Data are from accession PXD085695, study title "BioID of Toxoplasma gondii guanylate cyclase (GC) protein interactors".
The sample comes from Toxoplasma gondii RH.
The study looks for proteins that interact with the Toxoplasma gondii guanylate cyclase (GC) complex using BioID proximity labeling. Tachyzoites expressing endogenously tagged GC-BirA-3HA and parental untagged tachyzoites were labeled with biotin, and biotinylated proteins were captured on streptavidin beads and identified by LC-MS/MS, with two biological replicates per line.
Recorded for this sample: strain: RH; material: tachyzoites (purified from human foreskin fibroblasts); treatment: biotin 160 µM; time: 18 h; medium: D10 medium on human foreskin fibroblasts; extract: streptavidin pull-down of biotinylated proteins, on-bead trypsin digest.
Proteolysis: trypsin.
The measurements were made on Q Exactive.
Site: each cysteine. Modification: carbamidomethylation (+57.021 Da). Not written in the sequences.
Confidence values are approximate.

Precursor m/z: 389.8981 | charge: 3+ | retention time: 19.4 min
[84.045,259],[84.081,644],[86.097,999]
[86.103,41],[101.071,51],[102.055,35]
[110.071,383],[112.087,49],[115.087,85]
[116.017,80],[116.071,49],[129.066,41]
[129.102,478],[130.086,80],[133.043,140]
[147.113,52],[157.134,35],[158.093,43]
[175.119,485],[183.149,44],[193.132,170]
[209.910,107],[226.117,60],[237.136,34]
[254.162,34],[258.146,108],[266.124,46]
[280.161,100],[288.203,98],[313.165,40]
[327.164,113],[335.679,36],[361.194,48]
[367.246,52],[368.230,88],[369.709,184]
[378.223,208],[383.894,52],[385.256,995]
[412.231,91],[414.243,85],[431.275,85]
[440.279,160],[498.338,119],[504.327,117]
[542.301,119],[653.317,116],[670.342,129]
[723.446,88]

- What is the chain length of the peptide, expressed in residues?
  9 amino acid residues.

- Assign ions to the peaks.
  175.119: y1
288.203: y2
385.256: y3
193.132: y3^2
498.338: y4
723.446: y6
440.279: y7^2
504.327: y8^2
670.342: b5
335.679: b5^2
158.093: y1-NH3
367.246: y3-H2O
368.230: y3-NH3
653.317: b5-NH3
327.164: b5-NH3^2
133.043: a1
383.894: precursor-H2O^3
226.117: int PQ
254.162: int RP
84.045: imm. Q-NH3
84.081: imm. K-NH3
86.097: imm. L/I
101.071: imm. Q
112.087: imm. R-NH3

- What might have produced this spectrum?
  CKRPQIPLR, probability 99%

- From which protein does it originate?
  Glutathione s-transferase, n-terminal domain containing protein (BN1205_107480, B9PZA9), residues 79 to 87.

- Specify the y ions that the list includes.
  y1, y2, y3, y4, y6, y7 and y8.

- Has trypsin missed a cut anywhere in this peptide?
  Missed after K2; count 1.

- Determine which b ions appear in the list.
  b5.